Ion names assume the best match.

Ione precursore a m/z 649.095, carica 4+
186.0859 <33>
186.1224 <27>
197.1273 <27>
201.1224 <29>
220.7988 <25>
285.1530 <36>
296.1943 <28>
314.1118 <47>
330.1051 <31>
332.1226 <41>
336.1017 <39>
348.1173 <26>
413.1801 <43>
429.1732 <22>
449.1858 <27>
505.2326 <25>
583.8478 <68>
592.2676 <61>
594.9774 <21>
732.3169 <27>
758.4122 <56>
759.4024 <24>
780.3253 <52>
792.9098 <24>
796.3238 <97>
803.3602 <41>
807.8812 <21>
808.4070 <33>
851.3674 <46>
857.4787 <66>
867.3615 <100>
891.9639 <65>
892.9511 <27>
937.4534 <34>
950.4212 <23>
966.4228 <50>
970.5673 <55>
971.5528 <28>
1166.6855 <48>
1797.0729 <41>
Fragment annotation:
- 758.4122: y7
- 857.4787: y8 +V
- 970.5673: y9 +L
- 1166.6855: y11 +PV
- 583.8478: y11^2
- 891.9639: y17^2
- 594.9774: y17^3
- 808.4070: y24^3
- 285.1530: b3 +AVN
Match: AVNANGVGKPSDTSEPVLVEARPGTK (highly likely)
Molecular formula: C110H185N33O39; Calculated mass: 2592.3507 Da; Matched intensity: 28%; Cleavages seen: 7 of 25; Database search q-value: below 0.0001; Organism: Homo sapiens; Residues the ladder does not order: A1-V2, A4-K9, P10-E15, P16-V17, E20-K26

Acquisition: The sample was sourced from Homo sapiens. The sample: strain: HEK293; material: cell lysate; extract: GFP-Trap affinity pull-down. The enzyme used for digestion was trypsin. Data were collected with HCD fragmentation on Q Exactive HF-X.